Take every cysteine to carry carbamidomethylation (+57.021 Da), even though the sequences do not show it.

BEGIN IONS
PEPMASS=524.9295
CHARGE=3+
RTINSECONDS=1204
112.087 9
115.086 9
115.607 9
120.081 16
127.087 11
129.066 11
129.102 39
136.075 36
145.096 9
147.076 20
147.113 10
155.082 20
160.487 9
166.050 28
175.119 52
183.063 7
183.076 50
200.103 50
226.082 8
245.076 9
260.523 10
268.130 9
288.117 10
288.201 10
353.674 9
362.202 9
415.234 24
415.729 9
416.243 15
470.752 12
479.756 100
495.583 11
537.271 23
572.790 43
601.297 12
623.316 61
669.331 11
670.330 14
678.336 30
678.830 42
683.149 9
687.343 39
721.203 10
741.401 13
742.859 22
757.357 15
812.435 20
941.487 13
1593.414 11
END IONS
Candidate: AQQTADEANERALR
Confidence: 0.99
Molecular formula: C62H105N23O25
Fragment annotation: 112.09 (imm. R-NH3) | 175.12 (y1) | 183.08 (b2-NH3) | 200.10 (b2) | 245.08 (internal DE) | 288.12 (internal TAD) | 288.20 (y2) | 415.23 (y7^2+) | 470.75 (y8-H2O^2+) | 479.76 (y8^2+) | 537.27 (y9^2+) | 572.79 (y10^2+) | 623.32 (y11^2+) | 678.34 (y12-H2O^2+) | 678.83 (y12-NH3^2+) | 687.34 (y12^2+) | 741.40 (y6-NH3) | 742.86 (y13-NH3^2+) | 812.44 (y7-NH3) | 941.49 (y8-NH3)

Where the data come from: Protein cleavage by trypsin. MS/MS on Q Exactive, fragmentation by HCD.